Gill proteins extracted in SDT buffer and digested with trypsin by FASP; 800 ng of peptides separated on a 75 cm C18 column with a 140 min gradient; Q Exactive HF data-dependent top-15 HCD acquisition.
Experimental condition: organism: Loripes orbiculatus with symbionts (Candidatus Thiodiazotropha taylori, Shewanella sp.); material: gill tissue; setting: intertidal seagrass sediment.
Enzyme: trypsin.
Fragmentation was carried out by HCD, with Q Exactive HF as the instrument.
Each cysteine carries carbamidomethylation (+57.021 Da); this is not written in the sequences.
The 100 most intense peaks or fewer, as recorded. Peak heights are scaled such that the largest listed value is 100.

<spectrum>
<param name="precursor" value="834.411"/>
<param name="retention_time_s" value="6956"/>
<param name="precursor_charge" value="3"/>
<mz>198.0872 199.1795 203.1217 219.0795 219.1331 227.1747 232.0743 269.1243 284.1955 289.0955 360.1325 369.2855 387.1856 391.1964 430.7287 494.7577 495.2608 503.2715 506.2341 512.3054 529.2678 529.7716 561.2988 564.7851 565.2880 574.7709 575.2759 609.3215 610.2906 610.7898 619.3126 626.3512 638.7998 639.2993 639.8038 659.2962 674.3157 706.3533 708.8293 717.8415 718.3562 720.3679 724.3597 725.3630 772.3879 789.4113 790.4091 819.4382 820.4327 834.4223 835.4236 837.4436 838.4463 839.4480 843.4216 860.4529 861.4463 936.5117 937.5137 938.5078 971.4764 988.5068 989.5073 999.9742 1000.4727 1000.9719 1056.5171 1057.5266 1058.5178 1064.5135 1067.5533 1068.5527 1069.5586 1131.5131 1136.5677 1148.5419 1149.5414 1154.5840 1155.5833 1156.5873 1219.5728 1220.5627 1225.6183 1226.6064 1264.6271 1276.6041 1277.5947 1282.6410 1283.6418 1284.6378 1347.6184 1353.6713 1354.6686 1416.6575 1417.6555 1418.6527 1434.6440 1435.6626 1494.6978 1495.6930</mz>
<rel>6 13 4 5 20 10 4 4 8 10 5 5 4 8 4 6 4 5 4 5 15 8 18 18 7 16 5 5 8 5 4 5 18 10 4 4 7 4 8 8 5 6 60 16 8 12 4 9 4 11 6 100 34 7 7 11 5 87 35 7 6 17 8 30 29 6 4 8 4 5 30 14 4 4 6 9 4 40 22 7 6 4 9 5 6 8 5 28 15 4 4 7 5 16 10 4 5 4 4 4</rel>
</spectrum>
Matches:
1. LLGLDNYAQCAGASMVIYRGETV	99%
Modifications: only the fixed ones
Theoretical neutral mass: 2500.2090 Da
Explained intensity: 70%
Bond coverage: 17 of 22
Protein: Ribulose bisphosphate carboxylase small subunit (cbbS, A0A9E4N538)
Location: 96-118
Stretches of unproven order: L4-D5, R19-E21, T22-V23
Peak assignments: 199.1795 is a2 | 219.0795 is internal SM | 219.1331 is y2 | 227.1747 is b2 | 232.0743 is internal CA | 284.1955 is b3 | 289.0955 is internal QC | 360.1325 is internal AQC | 387.1856 is y4-H2O | 506.2341 is internal YRGE | 512.3054 is b5 | 561.2988 is y5 | 609.3215 is b6-NH3 | 626.3512 is b6 | 706.3533 is y6-H2O | 724.3597 is y6 | 725.3630 is y6 M+1 | 772.3879 is b7-NH3 | 789.4113 is b7 | 790.4091 is b7 M+1 | 819.4382 is y7-H2O | 837.4436 is y7 | 838.4463 is y7 M+1 | 839.4480 is y7 M+2 | 843.4216 is b8-NH3 | 860.4529 is b8 | 936.5117 is y8 | 937.5137 is y8 M+1 | 971.4764 is b9-NH3 | 988.5068 is b9 | 989.5073 is b9 M+1 | 1067.5533 is y9 | 1068.5527 is y9 M+1 | 1069.5586 is y9 M+2 | 1131.5131 is b10-NH3 | 1136.5677 is y10-H2O | 1148.5419 is b10 | 1149.5414 is b10 M+1 | 1154.5840 is y10 | 1155.5833 is y10 M+1 | 1156.5873 is y10 M+2 | 1219.5728 is b11 | 1225.6183 is y11 | 1264.6271 is y12-H2O | 1276.6041 is b12 | 1282.6410 is y12 | 1283.6418 is y12 M+1 | 1284.6378 is y12 M+2 | 1347.6184 is b13 | 1353.6713 is y13 | 1354.6686 is y13 M+1 | 1416.6575 is b14-H2O | 1417.6555 is b14-H2O M+1 | 1418.6527 is b14-H2O M+2 | 1495.6930 is y14-H2O